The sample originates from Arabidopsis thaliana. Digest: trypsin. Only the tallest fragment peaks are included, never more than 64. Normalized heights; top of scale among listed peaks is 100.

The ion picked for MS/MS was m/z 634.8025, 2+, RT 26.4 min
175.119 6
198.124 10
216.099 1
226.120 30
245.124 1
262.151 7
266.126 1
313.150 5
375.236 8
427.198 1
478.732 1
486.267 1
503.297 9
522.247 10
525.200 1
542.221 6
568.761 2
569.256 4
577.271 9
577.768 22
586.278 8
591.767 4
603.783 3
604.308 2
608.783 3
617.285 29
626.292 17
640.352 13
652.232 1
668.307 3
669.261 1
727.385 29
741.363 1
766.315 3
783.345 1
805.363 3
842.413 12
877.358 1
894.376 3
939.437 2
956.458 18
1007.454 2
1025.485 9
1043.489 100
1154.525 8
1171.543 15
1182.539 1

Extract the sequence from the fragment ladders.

Precursor at m/z 634.8025 and 2+, hence neutral mass 1267.590 Da.

y ladder as read from the C-terminus, with water plus a proton (19.018) as the base:
y1 175.119: +156.101 = R
y2 262.151: +87.032 = S
y3 375.236: +113.085 = L/I
y4 503.297: +128.061 = Q
y5 640.352: +137.055 = H
y6 727.385: +87.033 = S
y7 842.413: +115.028 = D
y8 956.458: +114.045 = N
y9 1043.489: +87.031 = S
y10 1171.543: +128.054 = Q
Gap from the last y ion to MH+: 97.05 = P

b ladder, read from the N-terminal end, beginning with a proton (1.007):
b2 226.120: +225.113 = a gap consistent with P + Q
b3 313.150: +87.030 = S
b4 427.198: +114.048 = N
b5 542.221: +115.023 = D
b7 766.315: +224.094 = a gap consistent with H + S
b8 894.376: +128.061 = Q
b9 1007.454: +113.078 = L/I
Last b ion to whole peptide (MH+, less water): 243.13 = a gap consistent with D + K, or R + S

Sequence matched: PQSNDSHQLSR (theoretical mass 1267.591 Da). The mass differences alone cannot distinguish L from I.

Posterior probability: 99%
Peak assignments: 175.119 -> y1, 198.124 -> a2, 216.099 -> int QS, 226.120 -> b2, 245.124 -> y2-NH3, 262.151 -> y2, 266.126 -> int HQ, 313.150 -> b3, 375.236 -> y3, 427.198 -> b4, 478.732 -> y8²⁺, 486.267 -> y4-NH3, 503.297 -> y4, 522.247 -> y9²⁺, 525.200 -> b5-NH3, 542.221 -> b5, 577.271 -> y10-H2O²⁺, 577.768 -> y10-NH3²⁺, 586.278 -> y10²⁺, 626.292 -> parent-NH3²⁺, 640.352 -> y5, 727.385 -> y6, 766.315 -> b7, 842.413 -> y7, 894.376 -> b8, 939.437 -> y8-NH3, 956.458 -> y8, 1007.454 -> b9, 1025.485 -> y9-H2O, 1043.489 -> y9, 1154.525 -> y10-NH3, 1171.543 -> y10